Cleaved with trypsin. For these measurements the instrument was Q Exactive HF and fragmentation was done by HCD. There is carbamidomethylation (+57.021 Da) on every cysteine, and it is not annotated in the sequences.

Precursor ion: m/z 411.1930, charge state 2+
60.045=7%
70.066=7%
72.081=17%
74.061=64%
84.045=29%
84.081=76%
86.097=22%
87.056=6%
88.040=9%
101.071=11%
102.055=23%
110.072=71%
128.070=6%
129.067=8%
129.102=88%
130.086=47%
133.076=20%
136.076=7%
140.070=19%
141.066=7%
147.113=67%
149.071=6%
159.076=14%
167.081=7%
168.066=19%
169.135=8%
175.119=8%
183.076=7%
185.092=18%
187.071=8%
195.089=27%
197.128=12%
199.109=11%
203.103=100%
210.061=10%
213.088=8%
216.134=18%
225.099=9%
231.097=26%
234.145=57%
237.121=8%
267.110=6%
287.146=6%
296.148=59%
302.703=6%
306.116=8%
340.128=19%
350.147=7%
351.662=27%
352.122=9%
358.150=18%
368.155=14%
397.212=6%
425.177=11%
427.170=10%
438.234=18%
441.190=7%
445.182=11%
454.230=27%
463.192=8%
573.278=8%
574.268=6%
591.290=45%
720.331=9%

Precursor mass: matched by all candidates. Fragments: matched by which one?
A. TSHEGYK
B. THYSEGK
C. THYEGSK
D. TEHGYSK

D. Ion types: b and y; matched: 2 for A, 2 for B, 3 for C and 10 for D.

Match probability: 99%
Explained peaks: 60.045: imm(S); 74.061: a1; 84.045: imm(E-H2O); 84.081: imm(K-NH3); 102.055: imm(E); 110.072: imm(H); 129.102: y1-H2O; 130.086: y1-NH3; 136.076: imm(Y); 147.113: y1; 195.089: internal HG; 203.103: a2; 213.088: b2-H2O; 216.134: y2-H2O; 231.097: b2; 234.145: y2; 267.110: internal EH; 287.146: y5-H2O++; 296.148: y5++; 350.147: b3-H2O; 351.662: y6-H2O++; 358.150: internal HGY; 368.155: b3; 397.212: y3; 425.177: b4; 445.182: internal HGYS; 454.230: y4; 573.278: y5-H2O; 574.268: y5-NH3; 591.290: y5; 720.331: y6